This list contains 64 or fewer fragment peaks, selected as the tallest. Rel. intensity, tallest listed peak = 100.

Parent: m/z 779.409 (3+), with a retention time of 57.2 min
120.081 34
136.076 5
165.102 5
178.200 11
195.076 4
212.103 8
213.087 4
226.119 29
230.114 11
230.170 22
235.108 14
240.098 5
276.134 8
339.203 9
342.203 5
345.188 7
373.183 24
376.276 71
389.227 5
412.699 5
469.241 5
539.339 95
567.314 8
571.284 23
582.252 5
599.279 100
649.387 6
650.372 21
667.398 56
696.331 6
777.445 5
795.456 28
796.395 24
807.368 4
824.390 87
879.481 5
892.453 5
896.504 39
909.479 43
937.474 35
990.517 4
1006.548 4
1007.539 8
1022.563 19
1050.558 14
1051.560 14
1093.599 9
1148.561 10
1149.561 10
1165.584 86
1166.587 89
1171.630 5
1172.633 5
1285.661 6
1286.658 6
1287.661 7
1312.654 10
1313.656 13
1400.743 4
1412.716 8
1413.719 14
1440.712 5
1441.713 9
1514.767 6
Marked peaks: 120.081 = immonium F; 136.076 = immonium Y; 212.103 = int. QT-H2O; 226.119 = int. PQ; 230.114 = int. QT; 230.170 = cleaved tag; 276.134 = int. FQ; 339.203 = int. PQI; 342.203 = int. ILD; 345.188 = a3; 373.183 = b3; 376.276 = y1; 412.699 = b7²⁺; 469.241 = b8²⁺; 539.339 = y2; 567.314 = int. PQILD; 571.284 = a5; 582.252 = b5-NH3; 599.279 = b5; 649.387 = y3-H2O; 650.372 = y3-NH3; 667.398 = y3; 696.331 = b6; 777.445 = y4-H2O; 795.456 = y4; 796.395 = a7; 807.368 = b7-NH3; 824.390 = b7; 879.481 = y5-NH3; 896.504 = y5; 909.479 = a8; 937.474 = b8; 1006.548 = y6-H2O; 1007.539 = y6-NH3; 1022.563 = a9; 1050.558 = b9; 1051.560 = b9 isotope; 1148.561 = b10-NH3; 1149.561 = b10-NH3 isotope; 1165.584 = b10; 1166.587 = b10 isotope; 1171.630 = y7; 1172.633 = y7 isotope; 1286.658 = y8; 1287.661 = y8 isotope; 1312.654 = b11; 1313.656 = b11 isotope; 1412.716 = a12; 1440.712 = b12; 1441.713 = b12 isotope
Best hit: RSEPEPQILDFQTQQYK(tmt), probability 0.99
Theoretical neutral mass: 2335.2011 Da; Cleavages seen: 13 of 16; Observed mass: 2335.205 Da; Order taken from the database: R1-E3, P4-E5

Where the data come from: The material is from Mus musculus. Sample details: run type: fraction series; material: liver; genotype: Hlcs floxed; time: 24 h fasted; tmt mix: eGFP-injected control and iCre-injected Hlcs liver knockout; fraction: 18. The peptides come from proteins digested with trypsin. Setup: Orbitrap Fusion Lumos, HCD.